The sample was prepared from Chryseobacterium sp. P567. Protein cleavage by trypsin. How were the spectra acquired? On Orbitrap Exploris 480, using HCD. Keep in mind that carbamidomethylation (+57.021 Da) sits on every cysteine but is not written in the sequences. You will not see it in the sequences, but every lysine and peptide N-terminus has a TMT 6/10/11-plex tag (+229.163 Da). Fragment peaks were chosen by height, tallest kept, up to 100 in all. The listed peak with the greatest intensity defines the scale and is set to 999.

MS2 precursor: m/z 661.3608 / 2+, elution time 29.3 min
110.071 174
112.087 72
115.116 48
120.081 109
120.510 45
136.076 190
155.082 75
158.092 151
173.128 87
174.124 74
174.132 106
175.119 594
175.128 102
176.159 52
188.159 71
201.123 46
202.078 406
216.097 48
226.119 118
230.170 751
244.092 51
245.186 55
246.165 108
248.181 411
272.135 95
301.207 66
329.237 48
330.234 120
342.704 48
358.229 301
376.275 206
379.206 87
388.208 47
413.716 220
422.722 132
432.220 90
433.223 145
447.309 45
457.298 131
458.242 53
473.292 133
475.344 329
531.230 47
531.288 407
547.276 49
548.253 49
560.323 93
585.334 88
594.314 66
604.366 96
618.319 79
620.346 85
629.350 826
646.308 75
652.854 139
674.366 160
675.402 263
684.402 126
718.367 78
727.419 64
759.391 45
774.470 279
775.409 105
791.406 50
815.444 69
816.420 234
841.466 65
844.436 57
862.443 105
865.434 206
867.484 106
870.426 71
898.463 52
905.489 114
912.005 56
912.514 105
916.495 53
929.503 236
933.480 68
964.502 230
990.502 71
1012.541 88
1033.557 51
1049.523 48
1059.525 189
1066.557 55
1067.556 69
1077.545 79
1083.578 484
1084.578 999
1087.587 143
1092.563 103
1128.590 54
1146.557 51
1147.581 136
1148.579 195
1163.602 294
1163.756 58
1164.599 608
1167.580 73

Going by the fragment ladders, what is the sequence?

The precursor appears at m/z 661.3608 with charge 2+; its neutral mass is 1320.707 Da.

The y ladder begins at 19.018 (water plus a proton) and is read from the C-terminus:
y1 175.119: +156.101 = R
y? 718.367: +543.248 = residues not identified by this step
y? 865.434: +147.067 = F
y? 964.502: +99.068 = V
From the final y ion to the whole peptide (MH+): 357.21 = Q with the terminal +229.16

b ions: N-terminus first, starting mass one proton (1.007):
b1 358.229: +357.222 = Q with the terminal +229.16
b2 457.298: +99.069 = V
b3 604.366: +147.068 = F
b4 675.402: +71.036 = A
b5 774.470: +99.068 = V

From b 774.470, y 175.119 and the neutral mass: 373.13 = residues not identified by this step

Together the steps give QVFAV<373.13>R, with each open stretch written as its mass.

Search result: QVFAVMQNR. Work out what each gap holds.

373.13: MQN, 373.142 by calculation
The peptide's calculated mass is 1320.718 Da.

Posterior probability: 90%
Annotation:
175.12,y1
718.37,y6
865.43,y7
433.22,y7++
964.50,y8
358.23,b1
457.30,b2
604.37,b3
675.40,b4
774.47,b5
158.09,y1-NH3
272.14,y2-NH3
531.23,y4-NH3
330.23,a1
652.85,precursor-NH3++
112.09,immonium R-NH3
120.08,immonium F
230.17,intact tag